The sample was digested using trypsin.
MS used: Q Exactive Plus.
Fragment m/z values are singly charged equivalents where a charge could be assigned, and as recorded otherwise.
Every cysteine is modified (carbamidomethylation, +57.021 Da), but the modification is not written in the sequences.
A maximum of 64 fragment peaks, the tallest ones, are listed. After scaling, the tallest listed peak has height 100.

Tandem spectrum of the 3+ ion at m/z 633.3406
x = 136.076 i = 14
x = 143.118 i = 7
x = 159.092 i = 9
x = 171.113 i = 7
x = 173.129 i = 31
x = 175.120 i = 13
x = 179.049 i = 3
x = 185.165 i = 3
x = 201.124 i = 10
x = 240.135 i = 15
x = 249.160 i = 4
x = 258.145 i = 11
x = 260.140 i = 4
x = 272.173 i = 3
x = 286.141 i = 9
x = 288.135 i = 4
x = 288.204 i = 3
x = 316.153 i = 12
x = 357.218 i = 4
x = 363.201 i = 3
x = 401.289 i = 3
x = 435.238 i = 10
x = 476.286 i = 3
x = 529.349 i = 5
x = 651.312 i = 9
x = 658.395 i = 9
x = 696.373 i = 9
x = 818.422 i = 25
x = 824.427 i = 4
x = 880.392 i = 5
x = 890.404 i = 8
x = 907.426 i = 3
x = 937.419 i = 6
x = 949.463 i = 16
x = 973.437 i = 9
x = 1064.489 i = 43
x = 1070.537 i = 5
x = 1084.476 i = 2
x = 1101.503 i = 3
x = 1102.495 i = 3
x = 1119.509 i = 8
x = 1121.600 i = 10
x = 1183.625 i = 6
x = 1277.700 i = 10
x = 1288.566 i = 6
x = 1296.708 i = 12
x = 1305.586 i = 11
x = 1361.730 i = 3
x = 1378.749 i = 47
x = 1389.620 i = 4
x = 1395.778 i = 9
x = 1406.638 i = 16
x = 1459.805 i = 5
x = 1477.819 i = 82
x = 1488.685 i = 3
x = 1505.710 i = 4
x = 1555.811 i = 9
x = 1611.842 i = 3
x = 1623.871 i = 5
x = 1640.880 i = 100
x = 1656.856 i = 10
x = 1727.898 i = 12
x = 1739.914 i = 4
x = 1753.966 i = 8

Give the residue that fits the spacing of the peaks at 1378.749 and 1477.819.
The step is 99.070; valine (V) has residue mass 99.068 and matches it.

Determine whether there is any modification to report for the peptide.
Negative.

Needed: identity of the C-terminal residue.
It is arginine (R).

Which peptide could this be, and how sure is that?
GSLYVTRPSLQGYITSR, 99%

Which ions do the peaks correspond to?
175.120 -> y1 +R | 363.201 -> y3 +TS | 476.286 -> y4 +I | 696.373 -> y6 +GY | 824.427 -> y7 +Q | 1121.600 -> y10 +PSL | 1277.700 -> y11 +R | 1378.749 -> y12 +T | 1477.819 -> y13 +V | 1640.880 -> y14 +Y | 1753.966 -> y15 +L | 258.145 -> b3 +GSL | 1361.730 -> y12-NH3 | 1459.805 -> y13-H2O | 240.135 -> b3-H2O | 173.129 -> internal-SL-CO | 201.124 -> internal-SL | 136.076 -> imm. Y